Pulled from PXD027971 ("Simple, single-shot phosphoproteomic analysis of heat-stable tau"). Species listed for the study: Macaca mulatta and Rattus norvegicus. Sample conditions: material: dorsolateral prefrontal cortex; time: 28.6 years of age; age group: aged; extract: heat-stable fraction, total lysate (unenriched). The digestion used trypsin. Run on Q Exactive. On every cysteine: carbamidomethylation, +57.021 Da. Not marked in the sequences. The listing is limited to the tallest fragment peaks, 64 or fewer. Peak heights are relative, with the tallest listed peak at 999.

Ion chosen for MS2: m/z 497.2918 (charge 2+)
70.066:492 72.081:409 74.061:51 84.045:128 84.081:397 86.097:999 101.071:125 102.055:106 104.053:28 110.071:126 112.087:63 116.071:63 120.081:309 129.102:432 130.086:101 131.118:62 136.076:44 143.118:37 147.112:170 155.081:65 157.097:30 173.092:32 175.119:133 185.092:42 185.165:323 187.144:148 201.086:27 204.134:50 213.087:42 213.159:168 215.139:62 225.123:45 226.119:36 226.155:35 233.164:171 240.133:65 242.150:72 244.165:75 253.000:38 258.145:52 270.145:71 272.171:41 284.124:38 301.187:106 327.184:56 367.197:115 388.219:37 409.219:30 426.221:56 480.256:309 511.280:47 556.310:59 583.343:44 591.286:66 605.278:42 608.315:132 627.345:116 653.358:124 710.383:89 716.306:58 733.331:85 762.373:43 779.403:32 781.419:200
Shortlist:
1. VLAGPPASPGK	99%
Mods: none
Elemental formula: C45H76N12O13
Theoretical neutral mass: 992.5655 Da
Share of listed intensity explained: 58%
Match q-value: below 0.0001
Protein match: NHS like 3 (NHSL3, A0A5F7ZT85)
Protein's organism: Macaca mulatta
Order not shown by the fragments: V1-L2, P6-A7
Peak annotations:
imm. L/I	86.097
imm. P	70.066
y1-18	129.102
imm. V	72.081
imm. K-17	84.081
a2	185.165
y9	781.419
y1	147.112
b2	213.159
y7	653.358
y3	301.187
y1-17	130.086
y8	710.383
int(LAG)	242.150
y6-17^2	270.145
int(GP)	155.081
y6	556.310
y7^2	327.184
y2	204.134
int(SP)	185.092
y4	388.219
int(AGP)	226.119
int(SP-28)	157.097